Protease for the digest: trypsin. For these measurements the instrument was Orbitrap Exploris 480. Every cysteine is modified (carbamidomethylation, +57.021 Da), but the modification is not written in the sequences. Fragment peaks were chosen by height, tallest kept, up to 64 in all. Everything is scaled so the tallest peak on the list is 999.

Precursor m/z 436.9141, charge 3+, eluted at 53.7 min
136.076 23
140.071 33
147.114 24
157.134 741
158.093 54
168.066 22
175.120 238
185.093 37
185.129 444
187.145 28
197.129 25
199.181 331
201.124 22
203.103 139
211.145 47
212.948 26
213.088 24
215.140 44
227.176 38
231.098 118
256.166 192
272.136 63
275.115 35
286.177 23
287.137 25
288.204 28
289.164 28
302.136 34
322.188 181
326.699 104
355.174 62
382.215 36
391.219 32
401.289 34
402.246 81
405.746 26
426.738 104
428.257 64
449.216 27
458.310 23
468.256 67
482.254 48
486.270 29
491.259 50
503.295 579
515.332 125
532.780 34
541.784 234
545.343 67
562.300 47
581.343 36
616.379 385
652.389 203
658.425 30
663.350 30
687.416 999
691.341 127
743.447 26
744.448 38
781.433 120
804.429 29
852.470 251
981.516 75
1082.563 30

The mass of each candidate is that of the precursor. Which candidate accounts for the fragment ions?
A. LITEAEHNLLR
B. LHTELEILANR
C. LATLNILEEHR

A

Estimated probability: 99%
Assigned peaks: 158.093 (y1-NH3), 175.120 (y1), 199.181 (a2), 227.176 (b2), 288.204 (y2), 302.136 (internal TEA), 326.699 (y5^2), 382.215 (y6-H2O^2), 391.219 (y6^2), 401.289 (y3), 426.738 (y7^2), 482.254 (y8-H2O^2), 491.259 (y8^2), 515.332 (y4), 532.780 (y9-H2O^2), 541.784 (y9^2), 652.389 (y5), 781.433 (y6), 852.470 (y7), 981.516 (y8), 1082.563 (y9)